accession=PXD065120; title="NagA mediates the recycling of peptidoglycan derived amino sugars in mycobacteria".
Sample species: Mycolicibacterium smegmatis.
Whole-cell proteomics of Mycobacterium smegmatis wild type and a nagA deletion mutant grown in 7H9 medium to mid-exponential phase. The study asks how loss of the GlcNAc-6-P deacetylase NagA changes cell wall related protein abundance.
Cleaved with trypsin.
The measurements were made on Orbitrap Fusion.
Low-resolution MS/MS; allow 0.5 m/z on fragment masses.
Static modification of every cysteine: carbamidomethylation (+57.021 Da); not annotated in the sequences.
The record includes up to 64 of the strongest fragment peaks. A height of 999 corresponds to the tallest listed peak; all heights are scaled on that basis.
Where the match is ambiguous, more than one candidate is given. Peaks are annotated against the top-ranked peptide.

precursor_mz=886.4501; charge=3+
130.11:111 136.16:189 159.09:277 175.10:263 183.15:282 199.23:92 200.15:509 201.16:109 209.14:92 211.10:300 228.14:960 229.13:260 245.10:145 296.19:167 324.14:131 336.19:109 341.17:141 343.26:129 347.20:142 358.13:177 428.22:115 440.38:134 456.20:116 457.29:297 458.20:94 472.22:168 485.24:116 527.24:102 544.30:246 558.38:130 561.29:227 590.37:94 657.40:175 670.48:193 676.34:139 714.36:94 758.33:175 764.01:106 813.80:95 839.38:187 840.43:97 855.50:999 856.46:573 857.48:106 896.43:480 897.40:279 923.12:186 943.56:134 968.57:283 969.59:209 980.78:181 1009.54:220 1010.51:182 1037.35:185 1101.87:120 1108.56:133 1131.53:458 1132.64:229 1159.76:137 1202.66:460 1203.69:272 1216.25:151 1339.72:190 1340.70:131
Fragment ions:
- y1+, 175.10
- y4+, 457.29
- y5+, 544.30
- y6+, 657.40
- y7+, 758.33
- y8+, 855.50
- y9+, 968.57
- y10+, 1131.53
- y11+, 1202.66
- y12+, 1339.72
- y12++, 670.48
- y16++, 923.12
- y17++, 980.78
- y18++, 1037.35
- y19++, 1101.87
- b2+, 228.14
- b3+, 341.17
- b4+, 456.20
- y5-NH3+, 527.24
- b2-NH3+, 211.10
- a2+, 200.15
- a4+ or y8++, 428.22
- imm Y, 136.16
- imm W, 159.09
- y4+ isotope, 458.20
- y8+ isotope, 856.46
- y9+ isotope, 969.59
- y11+ isotope, 1203.69
- y12+ isotope, 1340.70
Peptide matches:
1. INLDEIDGYVWHAYLPTISPGQR 99%
PTMs: none
Calculated mass: 2656.3286 Da
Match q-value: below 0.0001
Source protein: Glycogen debranching enzyme GlgX (glgX, A0QX62)
Residues: 58-80